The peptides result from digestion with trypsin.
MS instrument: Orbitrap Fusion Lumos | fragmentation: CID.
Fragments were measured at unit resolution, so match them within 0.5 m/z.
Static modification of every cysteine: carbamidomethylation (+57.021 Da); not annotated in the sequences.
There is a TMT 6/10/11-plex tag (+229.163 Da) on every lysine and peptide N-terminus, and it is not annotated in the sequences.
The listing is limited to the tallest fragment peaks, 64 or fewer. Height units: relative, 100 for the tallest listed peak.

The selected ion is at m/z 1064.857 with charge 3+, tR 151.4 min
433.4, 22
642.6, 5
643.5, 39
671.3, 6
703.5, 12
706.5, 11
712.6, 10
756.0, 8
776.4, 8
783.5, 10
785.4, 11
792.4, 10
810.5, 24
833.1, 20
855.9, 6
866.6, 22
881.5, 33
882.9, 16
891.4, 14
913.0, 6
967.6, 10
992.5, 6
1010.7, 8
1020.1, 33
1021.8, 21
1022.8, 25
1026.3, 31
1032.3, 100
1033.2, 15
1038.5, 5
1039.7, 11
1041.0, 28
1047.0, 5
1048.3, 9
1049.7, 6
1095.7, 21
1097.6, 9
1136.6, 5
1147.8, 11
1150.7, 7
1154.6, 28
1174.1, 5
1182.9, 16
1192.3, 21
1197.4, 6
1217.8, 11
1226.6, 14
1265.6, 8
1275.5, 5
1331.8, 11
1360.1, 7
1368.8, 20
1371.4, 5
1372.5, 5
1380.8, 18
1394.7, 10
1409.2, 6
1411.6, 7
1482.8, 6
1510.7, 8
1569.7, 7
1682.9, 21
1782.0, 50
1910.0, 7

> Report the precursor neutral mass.
The calculation (m/z − 1.00728) × 3 returns 3191.549 Da.

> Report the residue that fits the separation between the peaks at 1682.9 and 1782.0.
The two peaks differ by 99.1; this matches valine (V), residue mass 99.1.

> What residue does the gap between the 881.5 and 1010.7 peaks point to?
For a gap of 129.2, the match is glutamate (E), with residue mass 129.0.

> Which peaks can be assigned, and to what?
433.4 [y2] | 643.5 [y4] | 810.5 [y5] | 881.5 [y6] | 1010.7 [y7] | 1097.6 [y8] | 1154.6 [y9] | 642.6 [y10++] | 1411.6 [y11] | 706.5 [y11++] | 1510.7 [y12] | 756.0 [y12++] | 855.9 [y14++] | 913.0 [y15++] | 1049.7 [y18++] | 703.5 [b4] | 866.6 [b5] | 967.6 [b6] | 1095.7 [b7] | 1368.8 [b10] | 1482.8 [b11] | 1569.7 [b12] | 785.4 [b12++] | 1682.9 [b13] | 1782.0 [b14] | 891.4 [b14++] | 1910.0 [b15] | 1020.1 [b16++] | 1192.3 [b20++] | 1380.8 [b23++] | 1409.2 [b24++] | 712.6 [y5-H3PO4] | 783.5 [y6-H3PO4] | 992.5 [y7-H2O] | 1136.6 [y9-H2O] | 1265.6 [y10-H2O] | 1394.7 [y11-NH3] | 776.4 [b12-H2O++] | 833.1 [b13-H2O++] | 1039.7 [b17-H2O++] | 1147.8 [b19-H2O++] | 1226.6 [b21-H3PO4++] | 1331.8 [b23-H3PO4++] | 1360.1 [b24-H3PO4++] | 1032.3 [p-H3PO4+++]

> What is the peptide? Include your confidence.
1. ICSIYTQSGENSLVQEGSEAS(ph)PIGK (prob. 99%)

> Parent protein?
Ribosomal biogenesis protein LAS1L (LAS1L, Q9Y4W2), residues 503 to 527.

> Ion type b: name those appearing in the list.
b4, b5, b6, b7, b10, b11, b12, b13, b14, b15, b16, b20, b23 and b24.

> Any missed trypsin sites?
No, none.

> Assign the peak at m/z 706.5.
The peak at m/z 706.5 is assigned to y11++, which represents the last 11 residues (QEGSEASPIGK), charge 2+.